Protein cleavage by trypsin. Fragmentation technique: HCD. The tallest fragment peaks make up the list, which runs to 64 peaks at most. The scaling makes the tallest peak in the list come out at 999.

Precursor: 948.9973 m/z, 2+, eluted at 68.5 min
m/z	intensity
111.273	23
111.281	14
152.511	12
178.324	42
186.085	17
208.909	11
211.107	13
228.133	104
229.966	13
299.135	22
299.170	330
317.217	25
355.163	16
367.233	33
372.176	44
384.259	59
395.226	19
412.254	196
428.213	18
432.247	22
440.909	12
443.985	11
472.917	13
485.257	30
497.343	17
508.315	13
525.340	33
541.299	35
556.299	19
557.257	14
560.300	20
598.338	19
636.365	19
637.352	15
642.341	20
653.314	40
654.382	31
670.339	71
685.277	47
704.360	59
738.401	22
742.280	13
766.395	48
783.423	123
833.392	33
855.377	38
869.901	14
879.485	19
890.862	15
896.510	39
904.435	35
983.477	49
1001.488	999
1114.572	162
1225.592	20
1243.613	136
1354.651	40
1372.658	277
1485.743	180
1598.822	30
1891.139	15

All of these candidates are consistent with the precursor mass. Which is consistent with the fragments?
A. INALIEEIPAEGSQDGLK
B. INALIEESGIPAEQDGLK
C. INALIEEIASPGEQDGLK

It's A: INALIEEIPAEGSQDGLK. Matched b and y ions per candidate: 19 for A, 14 for B and 16 for C.

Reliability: 0.98
Fragment annotation:
- y10, 1001.488
- b3, 299.170
- y13, 1372.658
- b4, 412.254
- y14, 1485.743
- y11, 1114.572
- y12, 1243.613
- b7, 783.423
- b2, 228.133
- y7, 704.360
- a4, 384.259
- y10-H2O, 983.477
- b7-NH3, 766.395
- internal IEE, 372.176
- y13-H2O, 1354.651
- b8, 896.510
- y9, 904.435
- y8, 833.392
- b5, 525.340
- b6, 654.382
- internal LIEE, 485.257
- y15, 1598.822
- y3, 317.217
- y4, 432.247
- y12-H2O, 1225.592
- y5, 560.300
- b8-NH3, 879.485
- b4-NH3, 395.226
- b6-H2O, 636.365
- internal NA, 186.085
- a5, 497.343
- internal PAEG, 355.163
- b6-NH3, 637.352
- b2-NH3, 211.107
- b5-NH3, 508.315